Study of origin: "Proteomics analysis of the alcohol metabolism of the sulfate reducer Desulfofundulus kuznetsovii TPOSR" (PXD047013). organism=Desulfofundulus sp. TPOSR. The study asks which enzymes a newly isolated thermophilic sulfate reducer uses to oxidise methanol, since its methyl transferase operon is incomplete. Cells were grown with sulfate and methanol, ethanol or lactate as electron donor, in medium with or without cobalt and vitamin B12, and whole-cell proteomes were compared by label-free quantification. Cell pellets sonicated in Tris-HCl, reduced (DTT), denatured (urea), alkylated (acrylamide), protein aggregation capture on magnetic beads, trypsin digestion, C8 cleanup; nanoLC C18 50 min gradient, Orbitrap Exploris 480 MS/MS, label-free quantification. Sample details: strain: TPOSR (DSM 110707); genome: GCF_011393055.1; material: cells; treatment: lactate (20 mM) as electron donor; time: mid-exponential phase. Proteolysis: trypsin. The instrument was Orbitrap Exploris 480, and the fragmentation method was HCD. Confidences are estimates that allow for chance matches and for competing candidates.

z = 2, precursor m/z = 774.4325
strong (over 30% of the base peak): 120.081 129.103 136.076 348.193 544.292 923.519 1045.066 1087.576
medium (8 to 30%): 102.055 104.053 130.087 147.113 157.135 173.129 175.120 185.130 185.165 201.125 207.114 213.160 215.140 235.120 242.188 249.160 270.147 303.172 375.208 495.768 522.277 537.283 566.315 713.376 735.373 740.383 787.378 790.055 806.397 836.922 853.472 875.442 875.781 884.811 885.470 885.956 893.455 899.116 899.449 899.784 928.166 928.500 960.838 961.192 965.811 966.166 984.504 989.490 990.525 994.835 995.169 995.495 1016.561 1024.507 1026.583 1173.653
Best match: AIYLPHLFAFPMK
Confidence: 0.99
PTMs: none; Precursor error: +8.7 ppm; Explained intensity: 45%; Bond coverage: 9 of 12; Measured neutral mass: 1546.850 Da; Residues the ladder does not order: A1-I2, F8-A9, P11-M12
Peak assignments: 104.05 [imm M], 120.08 [imm F], 129.10 [y1-H2O], 130.09 [y1-NH3], 136.08 [imm Y], 147.11 [y1], 157.14 [a2], 185.13 [b2], 348.19 [b3], 375.21 [y3], 495.77 [y8²⁺], 522.28 [y4], 544.29 [y9²⁺], 566.32 [PHLFA internal], 713.38 [PHLFAF internal], 740.38 [y6], 853.47 [y7], 990.53 [y8], 1026.58 [b9], 1087.58 [y9], 1173.65 [b10]